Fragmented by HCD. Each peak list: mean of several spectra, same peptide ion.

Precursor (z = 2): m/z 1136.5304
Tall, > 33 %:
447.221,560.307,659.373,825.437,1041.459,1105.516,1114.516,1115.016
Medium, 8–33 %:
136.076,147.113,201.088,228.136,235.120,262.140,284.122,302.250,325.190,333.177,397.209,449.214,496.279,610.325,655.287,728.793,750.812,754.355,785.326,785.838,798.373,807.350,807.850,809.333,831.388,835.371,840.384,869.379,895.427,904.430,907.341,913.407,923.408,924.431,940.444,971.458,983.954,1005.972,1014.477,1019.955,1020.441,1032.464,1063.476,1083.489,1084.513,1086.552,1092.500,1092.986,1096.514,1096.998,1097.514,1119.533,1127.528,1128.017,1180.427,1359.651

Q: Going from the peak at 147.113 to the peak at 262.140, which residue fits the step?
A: The residue mass of aspartate (D) is 115.027, which matches the gap of 115.027.

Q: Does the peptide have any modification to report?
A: Yes, the peptide has a potassium ion in place of a proton on D11.

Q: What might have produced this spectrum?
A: AEYTPHVDTGDYIIVLNADK + a potassium ion in place of a proton (+37.956 Da) (site open)
Match confidence: 99%

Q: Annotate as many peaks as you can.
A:
560.307	y5
659.373	y6
447.221	y4
904.430	y16^2
136.076	imm Y
1092.500	y19-NH3^2
1092.986	y19-NH3^2 isotope
262.140	y2
449.214	internal-PHVD
1063.476	b19^2
147.113	y1
1128.017	p-NH3^2
913.407	b8
333.177	y3
750.812	b13^2
1359.651	y12
807.850	b14^2 isotope
201.088	b2
1005.972	b18^2
807.350	b14^2
798.373	b7
1127.528	p-H2O^2

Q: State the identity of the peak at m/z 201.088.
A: The peak at m/z 201.088 belongs to b2, i.e. the first 2 residues (AE), charge 1+.

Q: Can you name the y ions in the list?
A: y1, y2, y3, y4, y5, y6, y12 and y16.